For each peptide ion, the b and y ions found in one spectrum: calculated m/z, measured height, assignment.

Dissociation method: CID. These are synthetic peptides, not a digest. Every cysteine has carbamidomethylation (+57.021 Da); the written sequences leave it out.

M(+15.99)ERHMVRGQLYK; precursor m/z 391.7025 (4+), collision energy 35
147.113 66 y1
212.134 4 y3²⁺
217.097 13 b3²⁺
234.433 6 b5³⁺
267.456 12 b6³⁺
277.085 107 b2
285.626 223 b4²⁺
288.508 1 y7³⁺
310.176 42 y2
319.490 34 b7³⁺
332.188 77 y8³⁺
338.497 14 b8³⁺
351.147 59 b5²⁺
377.875 218 y9³⁺
381.183 96 b9³⁺
382.724 439 y6²⁺
400.681 17 b6²⁺
418.878 169 b10³⁺
423.260 48 y3
429.908 999 y10³⁺
432.259 450 y7²⁺
433.186 97 b3
473.232 376 b11³⁺
497.779 785 y8²⁺
507.242 47 b8²⁺
551.319 8 y4
566.308 29 y9²⁺
570.245 142 b4
571.271 279 b9²⁺
608.340 13 y5
627.813 727 b10²⁺
644.359 10 y10²⁺
701.286 2 b5
709.345 21 b11²⁺
764.441 1 y6
863.510 1 y7

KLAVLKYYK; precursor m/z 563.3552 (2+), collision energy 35
242.186 109 b2
263.192 3 b5²⁺
301.171 2 y4²⁺
310.176 111 y2
313.223 54 b3
327.239 17 b6²⁺
407.247 33 y6²⁺
412.292 136 b4
442.766 124 y7²⁺
473.239 217 y3
490.302 87 b8²⁺
499.308 624 y8²⁺
525.376 145 b5
601.334 147 y4
653.471 150 b6
714.419 348 y5
813.487 228 y6
816.534 120 b7
884.524 999 y7
979.598 358 b8
997.608 822 y8

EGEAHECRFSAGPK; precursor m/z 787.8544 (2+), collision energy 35
244.166 62 y2
301.187 151 y3
316.114 9 b3
372.224 84 y4
381.716 2 y7²⁺
387.151 2 b4
407.145 5 b7²⁺
459.256 76 y5
485.196 6 b8²⁺
524.210 92 b5
526.253 14 y9²⁺
558.730 9 b9²⁺
594.783 316 y10²⁺
602.246 24 b10²⁺
606.325 95 y6
630.301 999 y11²⁺
637.765 25 b11²⁺
653.253 175 b6
666.275 105 b12²⁺
694.822 86 y12²⁺
714.802 367 b13²⁺
723.333 871 y13²⁺
762.426 107 y7
813.283 25 b7
922.456 344 y8
969.384 51 b8
1051.499 281 y9
1116.453 58 b9
1188.558 77 y10
1203.485 56 b10
1259.595 12 y11
1274.522 154 b11
1331.543 155 b12
1428.596 9 b13
1445.659 1 y13

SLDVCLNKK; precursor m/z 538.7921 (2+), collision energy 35
201.123 219 b2
275.208 42 y2
316.150 493 b3
331.686 38 y5²⁺
381.221 341 y6²⁺
389.251 115 y3
415.219 67 b4
438.734 968 y7²⁺
465.739 12 b8²⁺
495.276 155 y8²⁺
502.335 196 y4
575.249 35 b5
662.365 682 y5
688.333 34 b6
761.434 587 y6
802.376 32 b7
876.461 999 y7
930.471 56 b8
989.545 5 y8

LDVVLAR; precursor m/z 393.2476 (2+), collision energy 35
175.119 36 y1
229.118 587 b2
246.156 164 y2
279.192 92 y5²⁺
328.187 379 b3
336.706 71 y6²⁺
359.240 662 y3
427.255 214 b4
458.309 796 y4
540.339 94 b5
557.377 999 y5
611.376 29 b6
672.404 124 y6

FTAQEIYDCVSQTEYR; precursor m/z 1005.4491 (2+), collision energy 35
320.160 4 b3
338.182 92 y2
448.219 28 b4
467.225 83 y3
568.273 375 y4
577.262 74 b5
579.248 5 y9²⁺
660.780 6 y10²⁺
690.346 144 b6
696.331 155 y5
717.322 7 y11²⁺
783.363 792 y6
845.872 58 y13²⁺
853.409 118 b7
881.391 72 y14²⁺
882.432 166 y7
931.915 14 y15²⁺
968.436 134 b8
1042.462 314 y8
1128.467 51 b9
1157.489 559 y9
1227.535 272 b10
1314.567 74 b11
1320.552 999 y10
1433.637 316 y11
1442.626 197 b12
1543.673 61 b13
1562.679 140 y12
1672.716 55 b14
1690.738 14 y13
1761.775 9 y14
1835.779 38 b15
1862.823 1 y15